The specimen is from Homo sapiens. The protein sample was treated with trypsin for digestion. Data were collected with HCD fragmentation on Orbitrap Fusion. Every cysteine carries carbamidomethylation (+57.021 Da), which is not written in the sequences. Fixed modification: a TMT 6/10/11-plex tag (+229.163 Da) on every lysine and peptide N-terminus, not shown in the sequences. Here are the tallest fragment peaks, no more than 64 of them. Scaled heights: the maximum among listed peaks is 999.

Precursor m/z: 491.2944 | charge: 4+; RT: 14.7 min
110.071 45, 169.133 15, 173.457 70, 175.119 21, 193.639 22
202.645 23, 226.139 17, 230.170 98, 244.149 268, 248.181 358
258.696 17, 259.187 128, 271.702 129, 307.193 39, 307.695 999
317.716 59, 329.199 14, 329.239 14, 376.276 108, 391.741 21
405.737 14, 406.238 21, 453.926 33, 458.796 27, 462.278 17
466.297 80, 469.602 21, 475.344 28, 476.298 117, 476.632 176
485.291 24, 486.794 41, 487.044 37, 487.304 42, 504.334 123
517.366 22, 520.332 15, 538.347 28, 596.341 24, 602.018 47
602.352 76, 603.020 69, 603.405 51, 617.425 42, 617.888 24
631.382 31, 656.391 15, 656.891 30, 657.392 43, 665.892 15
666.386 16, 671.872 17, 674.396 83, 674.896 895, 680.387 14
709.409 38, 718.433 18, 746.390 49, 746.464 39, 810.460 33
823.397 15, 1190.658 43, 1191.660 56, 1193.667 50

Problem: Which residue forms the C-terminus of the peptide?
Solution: K (lysine).

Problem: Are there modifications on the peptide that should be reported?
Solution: Yes (deamidation on N3).

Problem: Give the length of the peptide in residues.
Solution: It has 11 residues.

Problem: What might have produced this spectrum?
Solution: {"RLN(deam)SGEKDVQK": "99%"}

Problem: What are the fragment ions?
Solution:
y1	376.276
y2	504.334
y3	603.405
y4	718.433
y5++	538.347
y7++	631.382
y8++	674.896
b1++	193.639
b3++	307.695
b8++	680.387
b8+++	453.926
y2-NH3	487.304
y8-H2O++	665.892
y8-NH3++	666.386
b8-NH3++	671.872
prec-H2O++++	486.794
prec-NH3++++	487.044
intact tag	230.170